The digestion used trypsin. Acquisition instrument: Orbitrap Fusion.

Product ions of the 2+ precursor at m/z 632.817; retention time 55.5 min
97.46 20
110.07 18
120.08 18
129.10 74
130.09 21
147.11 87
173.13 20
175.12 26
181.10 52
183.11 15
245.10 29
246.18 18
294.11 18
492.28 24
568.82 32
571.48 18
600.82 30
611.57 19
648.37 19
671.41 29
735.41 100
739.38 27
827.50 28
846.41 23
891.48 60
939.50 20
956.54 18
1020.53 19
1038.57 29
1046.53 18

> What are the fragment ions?
147.11	y1
246.18	y2
492.28	y4
648.37	y6
735.41	y7
891.48	y9
1020.53	y10
245.10	b2
129.10	y1-H2O
130.09	y1-NH3
671.41	y7-CH4SO
827.50	y9-CH4SO
956.54	y10-CH4SO
181.10	b2-CH4SO

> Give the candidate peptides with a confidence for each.
M[Oxidation]PEGVSGVM[Oxidation]VVK
Match probability: 0.99

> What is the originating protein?
Protease Do-like PDZ domain-containing protein (CHLRE_14g617600v5, A8HNV3), residues 345 to 356.

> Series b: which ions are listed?
b2.

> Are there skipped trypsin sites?
It has none.